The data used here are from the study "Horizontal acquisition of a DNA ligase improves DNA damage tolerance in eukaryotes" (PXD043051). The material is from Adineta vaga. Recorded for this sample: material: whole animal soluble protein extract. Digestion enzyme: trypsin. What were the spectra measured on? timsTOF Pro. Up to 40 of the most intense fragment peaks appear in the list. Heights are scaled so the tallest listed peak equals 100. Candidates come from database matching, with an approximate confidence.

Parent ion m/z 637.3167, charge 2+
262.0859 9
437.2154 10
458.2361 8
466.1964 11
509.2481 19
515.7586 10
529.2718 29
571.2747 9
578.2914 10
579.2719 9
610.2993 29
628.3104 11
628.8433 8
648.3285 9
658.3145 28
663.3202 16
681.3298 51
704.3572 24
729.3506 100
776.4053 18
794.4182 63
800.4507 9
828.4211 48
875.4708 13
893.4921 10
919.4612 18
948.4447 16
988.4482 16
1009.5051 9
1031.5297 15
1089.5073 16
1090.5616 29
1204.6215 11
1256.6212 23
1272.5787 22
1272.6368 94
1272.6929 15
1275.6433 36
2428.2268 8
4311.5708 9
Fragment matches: 458.2361 = y(4) | 529.2718 = y(5) | 628.3104 = p-H2O^2 | 658.3145 = y(6) | 729.3506 = y(7) | 828.4211 = y(8) | 988.4482 = y(9) | 1089.5073 = y(10)
Best hit: AITC[Carbamidomethyl]VAEAPEGR
Est. probability: 0.99
Modified residues: carbamidomethylation on C4 | Chemical formula: C52H88N16O19S | Calculated monoisotopic mass: 1272.6132 Da | Backbone bonds with an ion: 7 of 11 | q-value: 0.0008 | Order taken from the database: A1-I2, P9-R12